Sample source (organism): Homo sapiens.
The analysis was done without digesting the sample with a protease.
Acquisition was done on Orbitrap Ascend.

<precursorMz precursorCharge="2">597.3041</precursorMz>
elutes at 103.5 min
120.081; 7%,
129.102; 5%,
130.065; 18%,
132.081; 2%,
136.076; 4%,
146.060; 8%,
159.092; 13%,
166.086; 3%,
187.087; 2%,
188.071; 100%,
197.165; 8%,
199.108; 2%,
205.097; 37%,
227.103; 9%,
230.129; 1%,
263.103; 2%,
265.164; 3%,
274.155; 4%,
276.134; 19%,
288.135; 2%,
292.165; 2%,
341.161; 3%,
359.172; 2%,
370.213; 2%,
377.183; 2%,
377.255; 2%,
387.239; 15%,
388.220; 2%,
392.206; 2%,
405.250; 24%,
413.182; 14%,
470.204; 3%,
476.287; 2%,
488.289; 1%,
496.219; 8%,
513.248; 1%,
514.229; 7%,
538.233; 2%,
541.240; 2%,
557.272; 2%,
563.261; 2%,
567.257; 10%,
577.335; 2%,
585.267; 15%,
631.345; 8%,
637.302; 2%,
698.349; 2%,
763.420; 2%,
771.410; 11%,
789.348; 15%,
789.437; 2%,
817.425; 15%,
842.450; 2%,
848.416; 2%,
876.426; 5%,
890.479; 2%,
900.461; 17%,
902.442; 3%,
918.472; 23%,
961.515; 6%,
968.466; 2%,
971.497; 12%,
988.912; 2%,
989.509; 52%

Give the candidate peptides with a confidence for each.
1. KYLPEWTAW, probability 99%

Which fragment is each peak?
205.10  y1
276.13  y2
377.18  y3
563.26  y4
902.44  y7
292.17  b2
405.25  b3
631.35  b5
817.43  b6
918.47  b7
989.51  b8
187.09  y1-H2O
359.17  y3-H2O
274.16  b2-H2O
387.24  b3-H2O
388.22  b3-NH3
900.46  b7-H2O
971.50  b8-H2O
377.26  a3
890.48  a7
961.52  a8
199.11  internal PE-CO
227.10  internal PE
288.14  internal WT
413.18  internal PEW
514.23  internal PEWT
585.27  internal PEWTA
136.08  Y immonium
159.09  W immonium

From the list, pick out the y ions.
y1, y2, y3, y4 and y7.

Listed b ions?
b2, b3, b5, b6, b7 and b8.

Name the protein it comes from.
Presenilin-1 (PSEN1, P49768), residues 239 to 247.

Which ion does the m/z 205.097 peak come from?
m/z 205.097 = y1; the last residue (W), charge 1+.